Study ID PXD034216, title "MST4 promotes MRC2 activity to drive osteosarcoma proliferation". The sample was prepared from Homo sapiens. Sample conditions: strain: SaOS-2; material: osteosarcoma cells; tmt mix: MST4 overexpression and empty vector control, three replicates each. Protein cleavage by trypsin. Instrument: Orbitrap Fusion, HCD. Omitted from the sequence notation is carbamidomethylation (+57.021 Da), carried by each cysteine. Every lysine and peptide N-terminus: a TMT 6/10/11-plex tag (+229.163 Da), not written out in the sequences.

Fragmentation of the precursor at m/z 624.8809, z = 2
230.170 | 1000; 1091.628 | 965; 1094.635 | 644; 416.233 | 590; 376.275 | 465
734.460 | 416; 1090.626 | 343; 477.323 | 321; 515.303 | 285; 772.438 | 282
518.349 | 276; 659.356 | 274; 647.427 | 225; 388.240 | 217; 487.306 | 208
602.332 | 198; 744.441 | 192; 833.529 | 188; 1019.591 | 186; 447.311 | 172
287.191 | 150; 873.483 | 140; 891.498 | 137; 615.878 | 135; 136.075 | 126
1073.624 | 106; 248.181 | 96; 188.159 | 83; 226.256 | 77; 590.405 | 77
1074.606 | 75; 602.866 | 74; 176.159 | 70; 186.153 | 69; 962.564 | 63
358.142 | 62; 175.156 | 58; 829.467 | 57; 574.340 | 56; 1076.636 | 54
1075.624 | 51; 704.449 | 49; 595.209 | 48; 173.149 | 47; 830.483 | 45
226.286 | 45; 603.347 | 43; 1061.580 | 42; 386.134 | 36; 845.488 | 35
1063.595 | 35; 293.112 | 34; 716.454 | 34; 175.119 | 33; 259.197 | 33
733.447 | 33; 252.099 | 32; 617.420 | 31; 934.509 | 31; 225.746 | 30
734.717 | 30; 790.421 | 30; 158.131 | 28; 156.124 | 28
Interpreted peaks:
376.275	y(1)
477.323	y(2)
590.405	y(3)
647.427	y(4)
734.460	y(5)
833.529	y(6)
962.564	y(7)
287.191	b(1)
416.233	b(2)
515.303	b(3)
602.332	b(4)
659.356	b(5)
772.438	b(6)
873.483	b(7)
716.454	y(5)-H2O
259.197	a(1)
388.240	a(2)
487.306	a(3)
574.340	a(4)
744.441	a(6)
845.488	a(7)
615.878	prec-H2O 2+
230.170	whole tag
Rank 1: GEVSGLTK
P(correct): 99%
Modified residues: only the fixed ones; Elemental formula: C49[13C]8H99N11[15N]2O17; Monoisotopic mass: 1247.7491 Da; Intensity explained: 55%; Organism: Homo sapiens; Measured neutral mass: 1247.747 Da